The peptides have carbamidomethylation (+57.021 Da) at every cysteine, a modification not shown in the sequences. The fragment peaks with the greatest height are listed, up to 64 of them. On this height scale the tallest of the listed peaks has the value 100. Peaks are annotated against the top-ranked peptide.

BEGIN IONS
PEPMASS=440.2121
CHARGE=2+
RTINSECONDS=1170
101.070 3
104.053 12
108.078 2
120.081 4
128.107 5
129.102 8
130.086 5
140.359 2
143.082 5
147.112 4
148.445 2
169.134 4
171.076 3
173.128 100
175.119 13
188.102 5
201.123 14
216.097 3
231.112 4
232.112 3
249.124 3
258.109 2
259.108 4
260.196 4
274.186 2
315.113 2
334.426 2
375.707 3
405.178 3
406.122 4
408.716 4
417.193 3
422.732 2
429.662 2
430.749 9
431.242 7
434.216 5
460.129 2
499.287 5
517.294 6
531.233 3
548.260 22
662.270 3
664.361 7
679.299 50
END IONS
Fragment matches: 175.12 y1; 274.19 y2; 434.22 y3; 548.26 y4; 679.30 y5; 201.12 b2; 417.19 y3-NH3; 531.23 y4-NH3; 662.27 y5-NH3; 173.13 a2; 406.12 internal MNC; 104.05 Imm-M
Best hit: SLMNCVR (almost certain, 99%)
Modified residues: only the fixed ones
Intensity explained: 64%
Cleavages seen: 5 of 6
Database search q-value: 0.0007
Source protein: Apolipoprotein B-100 (apoba, A0A1S3SQ44)
Position in protein: 497-503
Protein's organism: Salmo salar

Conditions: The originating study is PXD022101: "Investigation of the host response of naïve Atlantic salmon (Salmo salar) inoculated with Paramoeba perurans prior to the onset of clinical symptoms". Organism of origin: Salmo salar. Sample conditions: material: blood serum. Cleavage enzyme: trypsin. The mass spectrometer used was Q Exactive, with HCD as the fragmentation method.